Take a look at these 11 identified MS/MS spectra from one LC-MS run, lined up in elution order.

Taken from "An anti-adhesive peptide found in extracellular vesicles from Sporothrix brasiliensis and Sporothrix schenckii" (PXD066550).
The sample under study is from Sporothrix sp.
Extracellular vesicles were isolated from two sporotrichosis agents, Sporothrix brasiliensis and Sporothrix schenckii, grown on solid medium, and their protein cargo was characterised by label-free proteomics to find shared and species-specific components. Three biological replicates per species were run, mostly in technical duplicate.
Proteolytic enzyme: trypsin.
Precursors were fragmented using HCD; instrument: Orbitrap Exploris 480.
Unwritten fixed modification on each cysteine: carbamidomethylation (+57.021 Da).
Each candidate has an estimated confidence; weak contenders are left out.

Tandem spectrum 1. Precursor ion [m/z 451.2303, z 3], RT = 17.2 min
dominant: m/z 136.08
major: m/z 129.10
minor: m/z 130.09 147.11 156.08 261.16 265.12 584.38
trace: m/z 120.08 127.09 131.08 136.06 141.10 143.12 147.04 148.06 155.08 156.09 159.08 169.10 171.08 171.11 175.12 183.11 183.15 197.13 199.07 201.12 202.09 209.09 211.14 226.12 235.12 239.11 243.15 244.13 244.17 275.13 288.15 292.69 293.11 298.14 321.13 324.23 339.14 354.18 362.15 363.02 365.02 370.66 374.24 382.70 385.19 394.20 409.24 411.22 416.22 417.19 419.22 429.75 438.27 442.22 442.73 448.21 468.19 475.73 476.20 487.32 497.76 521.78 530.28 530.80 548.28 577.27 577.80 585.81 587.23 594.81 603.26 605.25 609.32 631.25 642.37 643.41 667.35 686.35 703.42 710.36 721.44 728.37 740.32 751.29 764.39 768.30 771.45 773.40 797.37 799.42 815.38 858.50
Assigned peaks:
y1-H2O: 129.10
y1-NH3: 130.09
y2²⁺: 131.08
Imm-Y: 136.08
y1: 147.11
internal-PL-CO: 183.15
internal-PL: 211.14
internal-HP: 235.12
y2-H2O: 243.15
y2-NH3: 244.13
y4²⁺: 244.17
y2: 261.16
a2: 265.12
internal-HH: 275.13
y5²⁺: 292.69
b2: 293.11
internal-SNH-H2O: 321.13
internal-PLI: 324.23
internal-SNH: 339.14
y3: 374.24
y7²⁺: 429.75
internal-PLIN: 438.27
internal-SNHH: 476.20
y4: 487.32
y9-NH3²⁺: 521.78
y9²⁺: 530.28
y5: 584.38
y10-H2O²⁺: 585.81
y10²⁺: 594.81
b5: 631.25
y6: 721.44
b6-NH3: 751.29
b6: 768.30
y7: 858.50
Peptide: YESNHHPLINK - 99%
Calculated monoisotopic mass: 1350.6680 Da; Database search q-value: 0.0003; Order taken from the database: S3-N4

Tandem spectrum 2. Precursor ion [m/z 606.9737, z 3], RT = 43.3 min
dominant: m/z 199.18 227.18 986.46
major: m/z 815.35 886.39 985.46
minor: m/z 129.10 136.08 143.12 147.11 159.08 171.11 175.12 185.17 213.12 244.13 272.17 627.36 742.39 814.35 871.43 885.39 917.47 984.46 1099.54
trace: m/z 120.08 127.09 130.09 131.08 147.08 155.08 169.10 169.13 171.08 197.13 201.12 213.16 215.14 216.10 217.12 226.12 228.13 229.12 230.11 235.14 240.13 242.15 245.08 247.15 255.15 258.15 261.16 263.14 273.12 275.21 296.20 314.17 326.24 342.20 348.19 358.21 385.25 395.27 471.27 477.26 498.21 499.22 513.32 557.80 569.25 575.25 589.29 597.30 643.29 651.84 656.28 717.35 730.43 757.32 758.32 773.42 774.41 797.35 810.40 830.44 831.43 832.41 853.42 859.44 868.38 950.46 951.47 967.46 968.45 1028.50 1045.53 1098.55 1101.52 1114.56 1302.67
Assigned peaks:
y1-H2O: 129.10
y1-NH3: 130.09
a2: 131.08
y1: 147.11
b2: 159.08
b3: 216.10
b4: 273.12
y2: 275.21
y4: 477.26
b8-H2O: 643.29
y13²⁺: 651.84
y14²⁺: 717.35
y7: 773.42
y8: 830.44
y18²⁺: 859.44
y9: 917.47
b12-H2O: 1028.50
y10: 1045.53
y13: 1302.67
Peptide: TGGGLMSGLQSGPAQSDKK - 90%
Calculated monoisotopic mass: 1817.8942 Da; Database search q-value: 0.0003; Protein match: Phosphate transporter (Pho88) (PHO88, A0ABP0BQ10); Order taken from the database: S7-L9, P13-Q15, S16-D17

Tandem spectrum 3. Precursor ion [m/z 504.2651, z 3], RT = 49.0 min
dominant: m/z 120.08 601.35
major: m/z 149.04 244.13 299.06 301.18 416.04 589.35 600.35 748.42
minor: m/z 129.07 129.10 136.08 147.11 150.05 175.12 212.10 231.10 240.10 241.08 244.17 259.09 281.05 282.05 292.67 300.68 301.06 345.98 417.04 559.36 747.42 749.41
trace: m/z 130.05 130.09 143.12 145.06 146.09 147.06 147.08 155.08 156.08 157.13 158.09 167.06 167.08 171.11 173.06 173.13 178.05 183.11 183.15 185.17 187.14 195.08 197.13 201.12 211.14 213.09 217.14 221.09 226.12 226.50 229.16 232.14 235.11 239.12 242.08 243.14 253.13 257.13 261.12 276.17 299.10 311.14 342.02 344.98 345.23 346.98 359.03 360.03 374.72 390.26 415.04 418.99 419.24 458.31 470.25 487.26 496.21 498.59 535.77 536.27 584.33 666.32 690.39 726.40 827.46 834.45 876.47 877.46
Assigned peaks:
Imm-F: 120.08
y1-NH3: 158.09
y1: 175.12
b2-H2O: 239.12
b2-NH3: 240.10
b2: 257.13
b3-NH3: 311.14
y3: 345.23
p-NH3³⁺: 498.59
y9²⁺: 535.77
y9²⁺ M+1: 536.27
y5: 589.35
b6-H2O: 666.32
y6: 726.40
y7: 827.46
Peptide: QQAINETHPFGIR - 99%
Calculated monoisotopic mass: 1509.7688 Da; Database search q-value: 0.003; Order taken from the database: A3-I4, N5-E6, P9-F10, G11-I12

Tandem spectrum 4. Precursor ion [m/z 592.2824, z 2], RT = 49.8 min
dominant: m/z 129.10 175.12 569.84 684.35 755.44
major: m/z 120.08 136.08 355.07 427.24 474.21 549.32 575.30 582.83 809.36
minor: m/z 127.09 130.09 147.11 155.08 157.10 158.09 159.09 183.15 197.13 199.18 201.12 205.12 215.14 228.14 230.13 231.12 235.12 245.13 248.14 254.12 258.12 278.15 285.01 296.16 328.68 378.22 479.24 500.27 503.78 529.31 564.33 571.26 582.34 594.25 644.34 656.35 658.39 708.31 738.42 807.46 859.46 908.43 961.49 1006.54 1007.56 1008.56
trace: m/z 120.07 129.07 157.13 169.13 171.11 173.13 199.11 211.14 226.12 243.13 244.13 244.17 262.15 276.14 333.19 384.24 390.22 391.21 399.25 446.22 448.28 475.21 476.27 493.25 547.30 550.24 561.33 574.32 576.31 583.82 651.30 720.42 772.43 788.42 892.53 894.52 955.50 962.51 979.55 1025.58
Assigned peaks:
Imm-F: 120.08
y1-H2O: 129.10
y1-NH3: 130.09
y1: 147.11
Imm-W: 159.09
a2: 248.14
b2-H2O: 258.12
b2: 276.14
y2: 333.19
y3: 390.22
y4: 550.24
y5: 651.30
y6: 708.31
y7: 809.36
y8: 908.43
Peptide: QFVTGTCGWK - 90%
Calculated monoisotopic mass: 1182.5492 Da; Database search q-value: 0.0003; Order taken from the database: Q1-F2

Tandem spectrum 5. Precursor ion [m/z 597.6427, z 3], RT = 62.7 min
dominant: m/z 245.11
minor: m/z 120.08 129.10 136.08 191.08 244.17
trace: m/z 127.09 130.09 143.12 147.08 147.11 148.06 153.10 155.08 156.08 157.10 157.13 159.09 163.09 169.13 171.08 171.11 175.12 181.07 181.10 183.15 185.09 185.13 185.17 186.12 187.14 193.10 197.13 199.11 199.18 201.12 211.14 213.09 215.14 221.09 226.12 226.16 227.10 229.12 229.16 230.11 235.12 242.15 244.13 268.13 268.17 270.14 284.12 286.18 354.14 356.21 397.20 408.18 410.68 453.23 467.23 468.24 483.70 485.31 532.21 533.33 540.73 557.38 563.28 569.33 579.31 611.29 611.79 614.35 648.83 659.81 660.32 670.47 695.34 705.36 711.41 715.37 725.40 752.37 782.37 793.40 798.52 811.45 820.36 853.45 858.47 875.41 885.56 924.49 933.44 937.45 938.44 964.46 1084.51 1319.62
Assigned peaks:
Imm-F: 120.08
y1-H2O: 129.10
y1-NH3: 130.09
y1: 147.11
a2: 201.12
y2-H2O: 226.16
b2: 229.12
y2: 244.17
y7²⁺: 356.21
b7²⁺: 410.68
b4: 467.23
y5: 485.31
y6: 614.35
y7: 711.41
b7: 820.36
y8: 858.47
b8: 933.44
Peptide: IDTHSHELFPELGAPK - 99%
Calculated monoisotopic mass: 1789.8999 Da; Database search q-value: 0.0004; Protein match: K Homology domain-containing protein (SEUCBS140593_000394, A0ABP0APH2); Order taken from the database: I1-D2, T3-H4, S5-E7, L12-A14

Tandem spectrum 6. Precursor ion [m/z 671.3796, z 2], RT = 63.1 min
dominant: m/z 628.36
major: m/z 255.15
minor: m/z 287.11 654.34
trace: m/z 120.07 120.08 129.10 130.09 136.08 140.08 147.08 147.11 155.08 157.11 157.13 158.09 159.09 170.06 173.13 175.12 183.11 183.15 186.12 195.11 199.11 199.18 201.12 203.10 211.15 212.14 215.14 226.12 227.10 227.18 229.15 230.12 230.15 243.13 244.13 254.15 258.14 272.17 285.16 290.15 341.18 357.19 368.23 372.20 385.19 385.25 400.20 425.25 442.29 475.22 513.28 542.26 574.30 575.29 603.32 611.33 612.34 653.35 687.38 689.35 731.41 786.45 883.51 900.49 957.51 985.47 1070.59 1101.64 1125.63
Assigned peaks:
y1-H2O: 157.11
y1-NH3: 158.09
a2: 173.13
y1: 175.12
b2-H2O: 183.11
b2: 201.12
b3-H2O: 254.15
y2: 290.15
y4: 475.22
y5: 574.30
y6: 687.38
y7: 786.45
y8: 900.49
y9: 957.51
y10: 1070.59
Peptide: LSALGNVIVANDR - 90%
Calculated monoisotopic mass: 1340.7412 Da; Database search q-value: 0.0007; Protein match: Eukaryotic translation initiation factor 6 (TIF6, A0ABP0D0Y8); Order taken from the database: L1-S2, A10-N11

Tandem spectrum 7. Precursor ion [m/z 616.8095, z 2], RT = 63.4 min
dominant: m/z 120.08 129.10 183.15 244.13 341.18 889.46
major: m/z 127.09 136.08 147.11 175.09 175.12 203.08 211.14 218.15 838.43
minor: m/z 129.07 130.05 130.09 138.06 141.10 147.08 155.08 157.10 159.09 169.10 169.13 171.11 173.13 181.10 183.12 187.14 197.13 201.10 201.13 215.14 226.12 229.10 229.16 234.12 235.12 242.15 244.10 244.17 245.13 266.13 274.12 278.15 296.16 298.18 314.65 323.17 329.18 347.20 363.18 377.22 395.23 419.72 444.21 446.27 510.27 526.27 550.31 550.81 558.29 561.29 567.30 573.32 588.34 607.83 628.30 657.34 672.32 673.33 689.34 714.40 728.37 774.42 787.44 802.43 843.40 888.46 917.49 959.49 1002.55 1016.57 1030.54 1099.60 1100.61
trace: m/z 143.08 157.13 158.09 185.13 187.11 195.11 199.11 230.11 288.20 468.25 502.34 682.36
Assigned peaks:
y1-H2O: 129.10
y1-NH3: 130.09
y1: 147.11
Imm-W: 159.09
a2: 175.09
y2-NH3: 201.13
b2: 203.08
y2: 218.15
b3: 274.12
y5: 588.34
y6: 774.42
y7: 888.46
y8: 959.49
y9: 1030.54
Peptide: AMAANWEQLAK - 90%
Calculated monoisotopic mass: 1231.6019 Da; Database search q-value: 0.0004; Protein match: Thioredoxin domain-containing protein (SEUCBS140593_005585, A0ABP0BXR9); Order taken from the database: A1-M2, E7-L9

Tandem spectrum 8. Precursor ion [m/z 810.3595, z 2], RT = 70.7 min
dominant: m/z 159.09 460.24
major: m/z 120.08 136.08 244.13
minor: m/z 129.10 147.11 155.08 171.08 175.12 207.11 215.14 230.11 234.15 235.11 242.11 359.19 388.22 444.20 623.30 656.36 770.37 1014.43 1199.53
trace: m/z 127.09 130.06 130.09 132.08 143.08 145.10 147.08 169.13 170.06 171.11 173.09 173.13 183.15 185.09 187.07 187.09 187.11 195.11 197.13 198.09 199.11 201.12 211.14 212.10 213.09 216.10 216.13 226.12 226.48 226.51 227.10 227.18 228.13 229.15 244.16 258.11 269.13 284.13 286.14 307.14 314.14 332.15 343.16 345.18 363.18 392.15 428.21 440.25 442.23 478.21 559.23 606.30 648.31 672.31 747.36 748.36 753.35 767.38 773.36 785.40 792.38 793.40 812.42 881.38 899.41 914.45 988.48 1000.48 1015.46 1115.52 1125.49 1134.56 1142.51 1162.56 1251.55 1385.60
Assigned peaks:
Imm-F: 120.08
y1-H2O: 129.10
y1-NH3: 130.09
Imm-Y: 136.08
y1: 147.11
Imm-W: 159.09
internal-PE-CO: 199.11
a2: 207.11
y2-H2O: 216.13
internal-PE: 227.10
y2: 234.15
b2: 235.11
internal-PES: 314.14
y3-H2O: 345.18
internal-DEF: 392.15
y4-H2O: 442.23
y4: 460.24
b4: 478.21
y5: 623.30
y6-NH3: 753.35
y6: 770.37
y7: 899.41
y8: 1014.43
y9-NH3: 1125.49
y9: 1142.51
y10: 1199.53
y11: 1385.60
Peptide: YAWGQDEFYPESK - 99%
Calculated monoisotopic mass: 1618.6940 Da; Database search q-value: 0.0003; Protein match: alpha-1,2-Mannosidase (MNS1, A0ABP0BUP3); Order taken from the database: Y1-A2, P10-E11

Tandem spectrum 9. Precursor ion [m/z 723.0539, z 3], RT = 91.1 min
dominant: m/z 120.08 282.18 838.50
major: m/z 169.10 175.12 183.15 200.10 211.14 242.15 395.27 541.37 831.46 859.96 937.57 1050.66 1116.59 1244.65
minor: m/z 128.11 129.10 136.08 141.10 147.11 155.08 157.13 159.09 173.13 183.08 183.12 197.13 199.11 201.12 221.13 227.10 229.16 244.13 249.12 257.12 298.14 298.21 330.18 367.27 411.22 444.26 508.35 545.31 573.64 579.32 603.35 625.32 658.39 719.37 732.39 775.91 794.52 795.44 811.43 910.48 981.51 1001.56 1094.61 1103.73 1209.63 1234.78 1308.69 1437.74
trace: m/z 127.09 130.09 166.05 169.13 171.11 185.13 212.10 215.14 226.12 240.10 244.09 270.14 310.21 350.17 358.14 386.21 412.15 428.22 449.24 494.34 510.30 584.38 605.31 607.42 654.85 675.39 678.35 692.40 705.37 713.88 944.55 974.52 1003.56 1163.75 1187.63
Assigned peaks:
Imm-F: 120.08
a2: 173.13
y1: 175.12
b2-H2O: 183.12
b2: 201.12
internal-TPA: 270.14
internal-PAI: 282.18
b3-H2O: 330.18
internal-TFT: 350.17
internal-PAIE: 411.22
y4: 444.26
b4: 449.24
internal-PAIEV: 510.30
y5: 545.31
y11²⁺: 605.31
internal-PAIEVD: 625.32
y12²⁺: 654.85
y6: 658.39
y13²⁺: 719.37
y14²⁺: 775.91
y7: 795.44
y15²⁺: 811.43
y16²⁺: 859.96
y8: 910.48
y9: 981.51
y10: 1094.61
y11: 1209.63
y12: 1308.69
y13: 1437.74
Peptide: VTFTPAIEVDIADHITPATR - 99%
Calculated monoisotopic mass: 2166.1321 Da; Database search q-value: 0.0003; Order taken from the database: V1-T2, F3-T4, P17-T19

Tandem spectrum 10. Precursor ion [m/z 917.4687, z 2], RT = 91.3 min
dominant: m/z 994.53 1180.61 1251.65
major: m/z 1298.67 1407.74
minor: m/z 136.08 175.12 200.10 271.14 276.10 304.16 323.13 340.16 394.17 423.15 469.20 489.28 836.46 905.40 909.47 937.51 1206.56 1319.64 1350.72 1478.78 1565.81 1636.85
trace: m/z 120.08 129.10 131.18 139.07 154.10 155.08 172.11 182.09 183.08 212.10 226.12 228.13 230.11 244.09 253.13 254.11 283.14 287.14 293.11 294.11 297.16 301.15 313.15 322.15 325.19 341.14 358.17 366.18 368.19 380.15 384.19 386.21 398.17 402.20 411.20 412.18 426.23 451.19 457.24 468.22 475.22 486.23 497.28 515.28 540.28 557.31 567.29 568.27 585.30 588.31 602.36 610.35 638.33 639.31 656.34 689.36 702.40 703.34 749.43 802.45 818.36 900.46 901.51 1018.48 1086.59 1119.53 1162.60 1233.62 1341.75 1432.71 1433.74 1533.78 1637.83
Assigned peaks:
b2-H2O: 155.08
y1: 175.12
b3-H2O: 212.10
b3: 230.11
b4-H2O: 283.14
y2-NH3: 287.14
b4: 301.15
y2: 304.16
b5-H2O: 384.19
b5: 402.20
b6-H2O: 497.28
b6: 515.28
b7-H2O: 610.35
y6: 703.34
y7: 818.36
y8: 905.40
y9: 1018.48
y10: 1119.53
y11: 1206.56
y12: 1319.64
y13: 1432.71
y14: 1533.78
Peptide: ATGATLLSTLSDLNGDER - 99%
Calculated monoisotopic mass: 1832.9116 Da; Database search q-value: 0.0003; Order taken from the database: A1-G3, L13-D16

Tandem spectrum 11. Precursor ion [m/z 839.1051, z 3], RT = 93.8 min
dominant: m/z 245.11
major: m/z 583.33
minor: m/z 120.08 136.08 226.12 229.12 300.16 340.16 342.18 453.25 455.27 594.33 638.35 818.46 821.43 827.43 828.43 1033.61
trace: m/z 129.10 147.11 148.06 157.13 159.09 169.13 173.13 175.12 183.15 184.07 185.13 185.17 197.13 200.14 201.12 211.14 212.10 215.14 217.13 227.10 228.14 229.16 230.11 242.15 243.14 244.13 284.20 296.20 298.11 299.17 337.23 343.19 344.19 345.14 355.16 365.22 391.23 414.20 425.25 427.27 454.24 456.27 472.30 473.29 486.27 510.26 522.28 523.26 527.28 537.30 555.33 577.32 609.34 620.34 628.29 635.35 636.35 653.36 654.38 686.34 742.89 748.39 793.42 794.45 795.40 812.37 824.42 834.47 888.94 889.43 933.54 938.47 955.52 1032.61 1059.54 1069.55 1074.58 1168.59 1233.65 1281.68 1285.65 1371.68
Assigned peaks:
Imm-F: 120.08
Imm-Y: 136.08
y1: 175.12
a2: 201.12
b2: 229.12
b3: 300.16
b5: 527.28
y12²⁺: 686.34
y13²⁺: 742.89
y7: 818.46
y14²⁺: 824.42
y15²⁺: 888.94
y16²⁺: 938.47
y8: 955.52
y9: 1069.55
y12: 1371.68
Peptide: LDAINIVEYLSSQNHPQALFSR - 99%
Calculated monoisotopic mass: 2514.2867 Da; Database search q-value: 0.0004; Order taken from the database: L1-D2, I4-N5, S11-Q13, P16-S21